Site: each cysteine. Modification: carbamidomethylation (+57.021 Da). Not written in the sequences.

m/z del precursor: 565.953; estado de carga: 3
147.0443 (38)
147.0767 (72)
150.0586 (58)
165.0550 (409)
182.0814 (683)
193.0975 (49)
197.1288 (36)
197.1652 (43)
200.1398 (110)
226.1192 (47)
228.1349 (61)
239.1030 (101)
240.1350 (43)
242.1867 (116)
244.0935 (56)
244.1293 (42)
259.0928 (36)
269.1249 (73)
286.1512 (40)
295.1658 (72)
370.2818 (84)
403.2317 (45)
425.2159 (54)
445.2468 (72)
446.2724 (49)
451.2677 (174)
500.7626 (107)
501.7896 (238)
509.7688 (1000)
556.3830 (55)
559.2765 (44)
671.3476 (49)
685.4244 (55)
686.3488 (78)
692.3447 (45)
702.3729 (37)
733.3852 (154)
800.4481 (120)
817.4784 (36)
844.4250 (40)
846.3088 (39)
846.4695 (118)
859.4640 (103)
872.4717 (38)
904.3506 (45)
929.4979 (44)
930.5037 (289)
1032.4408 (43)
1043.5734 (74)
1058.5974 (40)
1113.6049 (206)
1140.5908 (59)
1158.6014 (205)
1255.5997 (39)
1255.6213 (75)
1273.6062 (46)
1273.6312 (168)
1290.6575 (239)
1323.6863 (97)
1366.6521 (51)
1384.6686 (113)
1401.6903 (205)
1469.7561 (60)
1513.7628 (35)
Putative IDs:
- KLKSVEDKDDDQLY	99%
Modifications: none; Calculated mass: 1694.8363 Da; Bond coverage: 10 of 13; From protein: Multifunctional procollagen lysine hydroxylase and glycosyltransferase (let-268, Q20679); Protein positions: 169-182; Species: Caenorhabditis elegans; Measured neutral mass: 1694.837 Da
Fragment annotation: y1 at 182.0814, y2 at 295.1658, b2 at 242.1867, b3 at 370.2818, b5 at 556.3830, b6 at 685.4244, b7 at 800.4481, b9 at 1043.5734, b10 at 1158.6014, b11 at 1273.6312, b12 at 1401.6903, b10-H2O at 1140.5908, b11-H2O at 1255.6213, b12-NH3 at 1384.6686, b12-H2O^2 at 692.3447

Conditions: The sample material stems from Caenorhabditis elegans. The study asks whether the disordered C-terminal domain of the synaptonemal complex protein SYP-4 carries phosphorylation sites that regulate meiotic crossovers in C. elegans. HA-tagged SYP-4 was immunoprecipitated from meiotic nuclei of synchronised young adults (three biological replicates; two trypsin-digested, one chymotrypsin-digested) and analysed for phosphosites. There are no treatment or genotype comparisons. The sample: strain: syp-4::ha(ie29); gfp::cosa-1(meIs8); genotype: HA-tagged SYP-4, GFP-tagged COSA-1; material: meiotic nuclei from germline; time: young adult (48 hours after L1); medium: peptone-enriched nematode growth medium with E. coli OP50; treatment: bait: anti-HA antibody (SYP-4::HA); extract: anti-HA immunoprecipitation, in-gel digestion. Cleaved with chymotrypsin.